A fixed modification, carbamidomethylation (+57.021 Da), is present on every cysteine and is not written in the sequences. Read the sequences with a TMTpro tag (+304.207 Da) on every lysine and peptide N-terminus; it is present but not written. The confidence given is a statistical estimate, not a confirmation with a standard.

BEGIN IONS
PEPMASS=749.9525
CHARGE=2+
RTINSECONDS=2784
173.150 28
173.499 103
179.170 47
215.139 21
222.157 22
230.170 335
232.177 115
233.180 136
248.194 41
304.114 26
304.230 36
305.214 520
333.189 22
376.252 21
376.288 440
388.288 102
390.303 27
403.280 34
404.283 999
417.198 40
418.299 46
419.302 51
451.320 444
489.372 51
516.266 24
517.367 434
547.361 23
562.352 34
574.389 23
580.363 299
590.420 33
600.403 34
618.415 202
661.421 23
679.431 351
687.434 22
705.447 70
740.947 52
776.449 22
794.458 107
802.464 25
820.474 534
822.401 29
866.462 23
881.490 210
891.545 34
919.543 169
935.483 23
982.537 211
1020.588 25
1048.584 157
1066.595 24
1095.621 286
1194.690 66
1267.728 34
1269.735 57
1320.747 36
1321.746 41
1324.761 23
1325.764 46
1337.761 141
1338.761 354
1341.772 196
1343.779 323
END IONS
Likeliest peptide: VLTSDVEK
Posterior probability: 99%
Next best: none close
Mods: only the fixed ones | Elemental formula: C54[13C]14H117N11[15N]4O21 | Monoisotopic mass: 1497.8900 Da | Mass error: +0.3 ppm | Share of listed intensity explained: 69% | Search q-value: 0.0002 | Measured neutral mass: 1497.890 Da | Stretches of unproven order: none
Identified fragments:
| m/z | ion |
|---|---|
| 215.139 | int. LT |
| 304.114 | int. TSD |
| 305.214 | cleaved tag |
| 376.288 | a1 |
| 404.283 | b1 |
| 417.198 | int. LTSD |
| 451.320 | y1 |
| 489.372 | a2 |
| 517.367 | b2 |
| 562.352 | y2-H2O |
| 580.363 | y2 |
| 590.420 | a3 |
| 600.403 | b3-H2O |
| 618.415 | b3 |
| 661.421 | y3-H2O |
| 679.431 | y3 |
| 687.434 | b4-H2O |
| 705.447 | b4 |
| 740.947 | prec-H2O++ |
| 776.449 | y4-H2O |
| 794.458 | y4 |
| 802.464 | b5-H2O |
| 820.474 | b5 |
| 881.490 | y5 |
| 891.545 | a6 |
| 919.543 | b6 |
| 982.537 | y6 |
| 1020.588 | a7 |
| 1048.584 | b7 |
| 1095.621 | y7 |

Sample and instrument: Sample species: Rattus norvegicus. Digested with trypsin. Mass spectrometer: Orbitrap Fusion. Fragmentation method: HCD.